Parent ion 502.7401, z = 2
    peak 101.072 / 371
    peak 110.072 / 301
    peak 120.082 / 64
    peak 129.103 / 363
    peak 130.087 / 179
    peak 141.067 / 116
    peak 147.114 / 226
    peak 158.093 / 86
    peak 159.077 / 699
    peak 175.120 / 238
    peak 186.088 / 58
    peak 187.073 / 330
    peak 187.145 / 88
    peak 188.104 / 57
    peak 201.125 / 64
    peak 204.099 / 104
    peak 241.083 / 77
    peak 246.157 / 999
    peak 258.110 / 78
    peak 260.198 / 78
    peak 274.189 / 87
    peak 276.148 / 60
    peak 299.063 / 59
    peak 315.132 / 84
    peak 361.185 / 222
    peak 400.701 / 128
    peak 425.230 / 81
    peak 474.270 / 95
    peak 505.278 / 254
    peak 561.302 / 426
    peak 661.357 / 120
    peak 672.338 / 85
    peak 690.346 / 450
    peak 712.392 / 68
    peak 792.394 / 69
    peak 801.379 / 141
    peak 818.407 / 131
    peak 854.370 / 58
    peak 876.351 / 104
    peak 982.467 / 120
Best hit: DAQESLDAR
Est. probability: 0.99
Formula: C39H65N13O18
Monoisotopic mass: 1003.4571 Da
Precursor error: +8.5 ppm
Protein: Mitochondrial intermembrane space import and assembly protein 40 (MIA40, O94030)
Species: Candida albicans
Precursor neutral mass: 1003.466 Da
Peaks accounted for:
| m/z | ion |
|---|---|
| 175.120 | y1 |
| 246.157 | y2 |
| 361.185 | y3 |
| 474.270 | y4 |
| 561.302 | y5 |
| 690.346 | y6 |
| 818.407 | y7 |
| 187.073 | b2 |
| 315.132 | b3 |
| 158.093 | y1-NH3 |
| 672.338 | y6-H2O |
| 801.379 | y7-NH3 |
| 400.701 | y7-H2O 2+ |
| 159.077 | a2 |
| 201.125 | internal-SL |
| 258.110 | internal-QE |
| 101.072 | immonium Q |

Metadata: Sample species: Candida albicans. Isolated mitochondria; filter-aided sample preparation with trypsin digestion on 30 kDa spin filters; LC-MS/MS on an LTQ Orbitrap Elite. Conditions of this sample: material: isolated mitochondria; extract: FASP trypsin digest. Proteolysis was carried out with trypsin. Acquired on LTQ Orbitrap Elite with HCD.